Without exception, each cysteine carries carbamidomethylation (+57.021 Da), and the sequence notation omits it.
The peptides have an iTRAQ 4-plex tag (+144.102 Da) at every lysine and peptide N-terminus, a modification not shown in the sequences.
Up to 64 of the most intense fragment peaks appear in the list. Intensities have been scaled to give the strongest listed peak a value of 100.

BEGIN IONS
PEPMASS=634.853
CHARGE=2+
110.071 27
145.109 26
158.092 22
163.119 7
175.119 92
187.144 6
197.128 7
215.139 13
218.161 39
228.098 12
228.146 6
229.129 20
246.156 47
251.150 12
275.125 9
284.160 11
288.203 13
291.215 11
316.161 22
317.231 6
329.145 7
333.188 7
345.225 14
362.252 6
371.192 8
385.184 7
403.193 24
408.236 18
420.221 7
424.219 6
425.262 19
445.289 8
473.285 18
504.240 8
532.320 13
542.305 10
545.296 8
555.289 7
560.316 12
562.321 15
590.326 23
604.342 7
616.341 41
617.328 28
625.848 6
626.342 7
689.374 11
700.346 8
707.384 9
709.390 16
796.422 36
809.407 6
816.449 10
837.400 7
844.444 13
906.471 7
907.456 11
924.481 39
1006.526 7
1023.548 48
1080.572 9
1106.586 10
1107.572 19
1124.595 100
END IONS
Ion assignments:
ion	m/z
y1+ +R	175.119
y2+ +L	288.203
y3+ +H	425.262
y4+ +H	562.321
y5+ +F	709.390
y6+ +S	796.422
y7+ +Q	924.481
y8+ +V	1023.548
b1+ +T	246.156
b2+ +V	345.225
b3+ +Q	473.285
b4+ +S	560.316
b5+ +F	707.384
b6+ +H	844.444
y1-NH3+	158.092
y3-NH3+	408.236
y4-NH3+	545.296
y7-H2O+	906.471
y7-NH3+	907.456
y8-NH3+	1006.526
b4-H2O+	542.305
b5-H2O+	689.374
a1+	218.161
a2+	317.231
a3+	445.289
a4+	532.320
a6+	816.449
prec-H2O++	625.848
prec-NH3++	626.342
internal HL	251.150
internal HH	275.125
imm. H	110.071
intact tag	145.109
Best candidate: TVQSFHHLR [confident]
PTMs: only the fixed ones
Calculated mass: 1267.6907 Da
Matched intensity: 58%
Backbone bonds with an ion: 8 of 8
From protein: Sterol-4-alpha-carboxylate 3-dehydrogenase, decarboxylating (Nsdhl, Q9R1J0)
Measured neutral mass: 1267.691 Da
Residues whose order the peaks leave open: none

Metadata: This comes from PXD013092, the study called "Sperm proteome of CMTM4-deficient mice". Species: Mus musculus. Sample details: material: sperm; itraq mix: Cmtm4 knockout and wild type. Digestion was done with trypsin. Recorded on Q Exactive.